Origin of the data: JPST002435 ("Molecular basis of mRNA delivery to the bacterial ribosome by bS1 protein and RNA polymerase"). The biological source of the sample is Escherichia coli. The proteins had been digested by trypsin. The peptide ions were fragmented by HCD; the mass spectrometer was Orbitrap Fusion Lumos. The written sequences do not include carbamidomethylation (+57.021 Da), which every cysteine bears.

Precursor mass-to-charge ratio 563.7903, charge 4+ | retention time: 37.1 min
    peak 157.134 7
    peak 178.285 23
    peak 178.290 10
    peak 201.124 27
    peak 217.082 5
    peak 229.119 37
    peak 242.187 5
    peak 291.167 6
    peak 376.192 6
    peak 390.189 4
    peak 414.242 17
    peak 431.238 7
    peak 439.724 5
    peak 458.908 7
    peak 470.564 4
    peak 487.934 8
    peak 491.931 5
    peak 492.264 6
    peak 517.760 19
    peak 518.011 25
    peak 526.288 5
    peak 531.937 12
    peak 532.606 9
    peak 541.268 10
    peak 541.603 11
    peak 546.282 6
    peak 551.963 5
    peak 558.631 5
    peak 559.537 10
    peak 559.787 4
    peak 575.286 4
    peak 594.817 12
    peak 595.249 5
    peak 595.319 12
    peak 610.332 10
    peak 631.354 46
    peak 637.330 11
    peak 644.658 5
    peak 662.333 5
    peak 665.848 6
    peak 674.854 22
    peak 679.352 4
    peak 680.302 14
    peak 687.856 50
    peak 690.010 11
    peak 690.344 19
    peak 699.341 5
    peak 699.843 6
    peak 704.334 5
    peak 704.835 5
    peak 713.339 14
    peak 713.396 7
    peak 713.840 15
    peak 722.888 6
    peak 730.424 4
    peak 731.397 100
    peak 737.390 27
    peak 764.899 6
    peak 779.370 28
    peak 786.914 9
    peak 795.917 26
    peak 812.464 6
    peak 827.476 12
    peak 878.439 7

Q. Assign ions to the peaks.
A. 157.134 = a2+, 390.189 = b7++, 414.242 = y7++, 431.238 = y3+, 439.724 = b8++, 458.908 = y11+++, 491.931 = y12+++, 492.264 = y12+++ 13C, 517.760 = y17++++, 518.011 = y17++++ 13C, 526.288 = y9++, 541.268 = b14+++, 541.603 = b14+++ 13C, 559.537 = precursor-NH3++++, 559.787 = precursor-NH3++++ 13C, 594.817 = y10++, 595.319 = y10++ 13C, 631.354 = y5+, 680.302 = b6+, 687.856 = y11++, 690.010 = y17+++, 690.344 = y17+++ 13C, 704.334 = b12-H2O++, 704.835 = b12-H2O++ 13C, 713.339 = b12++, 713.396 = y6-NH3+, 713.840 = b12++ 13C, 730.424 = y6+, 737.390 = y12++, 779.370 = b7+, 827.476 = y7+, 878.439 = b8+

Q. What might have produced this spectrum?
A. ALHDENVVWHSHPVTVQQR
Match probability: 99%